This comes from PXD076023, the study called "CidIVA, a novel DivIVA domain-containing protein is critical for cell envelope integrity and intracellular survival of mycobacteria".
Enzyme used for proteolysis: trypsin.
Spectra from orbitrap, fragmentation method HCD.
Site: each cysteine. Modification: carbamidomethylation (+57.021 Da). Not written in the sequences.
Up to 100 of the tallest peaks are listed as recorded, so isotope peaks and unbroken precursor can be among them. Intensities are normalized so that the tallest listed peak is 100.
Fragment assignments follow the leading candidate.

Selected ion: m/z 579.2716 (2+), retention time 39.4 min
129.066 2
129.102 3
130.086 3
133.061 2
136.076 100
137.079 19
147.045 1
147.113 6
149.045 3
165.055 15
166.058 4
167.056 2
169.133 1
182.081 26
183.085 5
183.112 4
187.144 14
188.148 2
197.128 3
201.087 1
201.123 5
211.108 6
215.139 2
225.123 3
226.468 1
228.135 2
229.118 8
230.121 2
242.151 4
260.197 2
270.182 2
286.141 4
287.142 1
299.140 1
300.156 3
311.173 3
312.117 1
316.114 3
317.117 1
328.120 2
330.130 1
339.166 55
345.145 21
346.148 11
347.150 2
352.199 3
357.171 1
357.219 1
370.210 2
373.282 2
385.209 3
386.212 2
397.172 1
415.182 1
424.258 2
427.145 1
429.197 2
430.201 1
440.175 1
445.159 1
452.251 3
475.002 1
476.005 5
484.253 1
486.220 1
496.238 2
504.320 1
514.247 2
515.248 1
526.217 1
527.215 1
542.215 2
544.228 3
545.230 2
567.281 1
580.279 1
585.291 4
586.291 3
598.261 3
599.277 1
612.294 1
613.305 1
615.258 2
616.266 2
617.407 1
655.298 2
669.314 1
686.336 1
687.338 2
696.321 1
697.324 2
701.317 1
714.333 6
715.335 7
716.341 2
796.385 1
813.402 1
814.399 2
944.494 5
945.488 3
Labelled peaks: 182.081 y1, 345.145 y2, 229.118 b2, 300.156 b3, 429.197 b4, 544.228 b5, 714.333 b7, 813.402 b8, 211.108 b2-H2O, 526.217 b5-H2O, 696.321 b7-H2O, 201.123 a2, 686.336 a7, 201.087 int. EA, 270.182 int. LGV, 286.141 int. DLG, 312.117 int. EAE-H2O, 316.114 int. AED, 330.130 int. EAE, 385.209 int. DLGV, 415.182 int. EDLG, 445.159 int. EAED, 136.076 immonium Y, 137.079 immonium Y iso1, 183.085 y1 iso1, 230.121 b2 iso1, 287.142 int. DLG iso1, 317.117 int. AED iso1, 346.148 y2 iso1, 347.150 y2 iso2, 386.212 int. DLGV iso1, 545.230 b5 iso1
Candidates:
1) VEAEDLGVYY, almost certain
Molecular formula: C53H76N10O19 | Calculated monoisotopic mass: 1156.5288 Da | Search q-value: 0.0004 | Neutral mass: 1156.529 Da | Peptide ends: one end was not made by the enzyme | Stretches of unproven order: V1-E2, L6-G7